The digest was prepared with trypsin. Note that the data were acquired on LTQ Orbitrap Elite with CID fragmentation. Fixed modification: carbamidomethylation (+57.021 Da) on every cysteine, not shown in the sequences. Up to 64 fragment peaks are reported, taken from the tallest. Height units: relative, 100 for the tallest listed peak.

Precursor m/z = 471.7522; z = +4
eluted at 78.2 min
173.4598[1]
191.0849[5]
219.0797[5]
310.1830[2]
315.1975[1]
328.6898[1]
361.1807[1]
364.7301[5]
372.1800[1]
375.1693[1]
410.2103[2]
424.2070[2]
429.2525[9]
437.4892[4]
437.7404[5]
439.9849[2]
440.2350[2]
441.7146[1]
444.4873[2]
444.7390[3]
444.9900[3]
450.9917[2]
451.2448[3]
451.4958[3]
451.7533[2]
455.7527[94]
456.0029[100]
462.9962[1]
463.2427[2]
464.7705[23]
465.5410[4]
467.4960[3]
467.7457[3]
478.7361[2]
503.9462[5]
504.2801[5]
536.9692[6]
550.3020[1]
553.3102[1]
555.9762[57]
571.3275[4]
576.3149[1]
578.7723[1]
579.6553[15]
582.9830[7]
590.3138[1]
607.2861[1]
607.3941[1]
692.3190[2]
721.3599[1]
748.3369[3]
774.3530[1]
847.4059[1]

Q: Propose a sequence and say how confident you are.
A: M(+15.99)AGVRPDNVAEVVAGARR - very strong, 99%

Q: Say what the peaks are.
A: 191.0849 [a2]; 219.0797 [b2]; 310.1830 [y9 3+]; 315.1975 [y6 2+]; 364.7301 [y7 2+]; 372.1800 [b7 2+]; 375.1693 [b4]; 429.2525 [y8 2+]; 455.7527 [parent-CH4SO 4+]; 456.0029 [parent-CH4SO 4+ iso1]; 464.7705 [y9 2+]; 467.4960 [parent-NH3 4+]; 467.7457 [parent-NH3 4+ iso1]; 478.7361 [b9 2+]; 503.9462 [y14 3+]; 504.2801 [y14 3+ iso1]; 536.9692 [y15 3+]; 555.9762 [y16 3+]; 571.3275 [y11 2+]; 578.7723 [b11 2+]; 579.6553 [y17 3+]

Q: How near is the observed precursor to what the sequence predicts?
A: By calculation the m/z is 471.7522, which means an error of +0.1 ppm.

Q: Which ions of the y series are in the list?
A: y6, y7, y8, y9, y11, y14, y15, y16 and y17.

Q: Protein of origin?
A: Kelch repeat and BTB domain-containing protein 11 (Kbtbd11, Q8BNW9), residues 202 to 219.